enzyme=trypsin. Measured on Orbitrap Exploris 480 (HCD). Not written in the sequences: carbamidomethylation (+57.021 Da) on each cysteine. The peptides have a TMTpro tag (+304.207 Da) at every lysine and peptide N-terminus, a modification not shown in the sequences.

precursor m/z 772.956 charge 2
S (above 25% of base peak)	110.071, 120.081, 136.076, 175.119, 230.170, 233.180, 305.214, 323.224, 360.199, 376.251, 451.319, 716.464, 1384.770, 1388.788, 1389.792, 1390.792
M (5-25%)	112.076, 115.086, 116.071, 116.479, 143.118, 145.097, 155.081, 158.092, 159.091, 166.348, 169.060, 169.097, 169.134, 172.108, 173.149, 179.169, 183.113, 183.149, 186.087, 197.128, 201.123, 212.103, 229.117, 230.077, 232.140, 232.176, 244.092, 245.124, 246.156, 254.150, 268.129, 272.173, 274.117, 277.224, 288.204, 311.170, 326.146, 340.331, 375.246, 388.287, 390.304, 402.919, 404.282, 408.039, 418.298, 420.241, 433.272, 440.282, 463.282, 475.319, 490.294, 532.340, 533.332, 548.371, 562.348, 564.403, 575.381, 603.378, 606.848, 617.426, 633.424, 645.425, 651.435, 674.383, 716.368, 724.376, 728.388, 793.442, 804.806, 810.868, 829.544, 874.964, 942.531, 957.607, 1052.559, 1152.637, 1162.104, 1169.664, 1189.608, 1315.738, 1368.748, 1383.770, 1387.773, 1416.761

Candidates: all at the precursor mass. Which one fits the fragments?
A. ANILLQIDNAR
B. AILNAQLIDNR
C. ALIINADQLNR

Answer: A
The matched b and y ions number 12 for A, 4 for B and 5 for C.

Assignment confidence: firm, 99%
Fragment annotation: 158.092 -> y1-NH3 | 175.119 -> y1 | 246.156 -> y2 | 305.214 -> whole tag | 360.199 -> y3 | 376.251 -> b1 | 490.294 -> b2 | 575.381 -> a3 | 603.378 -> b3 | 716.368 -> y6 | 716.464 -> b4 | 829.544 -> b5 | 942.531 -> y8 | 957.607 -> b6 | 1152.637 -> y10-NH3 | 1169.664 -> y10